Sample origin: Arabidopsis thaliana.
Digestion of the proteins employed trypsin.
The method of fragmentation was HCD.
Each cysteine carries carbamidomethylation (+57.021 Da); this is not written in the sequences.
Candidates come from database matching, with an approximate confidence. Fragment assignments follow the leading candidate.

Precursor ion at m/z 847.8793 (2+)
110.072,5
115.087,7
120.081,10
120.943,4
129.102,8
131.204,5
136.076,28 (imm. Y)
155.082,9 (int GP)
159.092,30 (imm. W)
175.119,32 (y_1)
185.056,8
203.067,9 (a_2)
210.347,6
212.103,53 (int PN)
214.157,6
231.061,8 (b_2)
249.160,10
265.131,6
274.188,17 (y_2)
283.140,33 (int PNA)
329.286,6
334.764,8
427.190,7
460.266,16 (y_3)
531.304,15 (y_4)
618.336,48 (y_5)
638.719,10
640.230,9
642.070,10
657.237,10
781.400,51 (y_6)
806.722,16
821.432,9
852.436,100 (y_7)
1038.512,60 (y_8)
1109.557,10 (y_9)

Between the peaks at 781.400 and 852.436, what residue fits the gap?
gap=71.036; residue=alanine (A); residue mass=71.037

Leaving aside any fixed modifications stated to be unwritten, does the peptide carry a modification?
No, none to report.

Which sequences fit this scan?
DDSGPNAWAYSAWVR
Match confidence: confident

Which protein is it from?
Putative clathrin assembly protein At5g35200 (At5g35200, Q9LHS0), residues 132 to 146; number of other genes with the same peptide: 2.

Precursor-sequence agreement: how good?
The error is -2.6 ppm, given a calculated m/z of 847.8815.

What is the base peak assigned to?
The ion observed at m/z 852.436 is y_7. It represents the last 7 residues (AYSAWVR), charge 1+.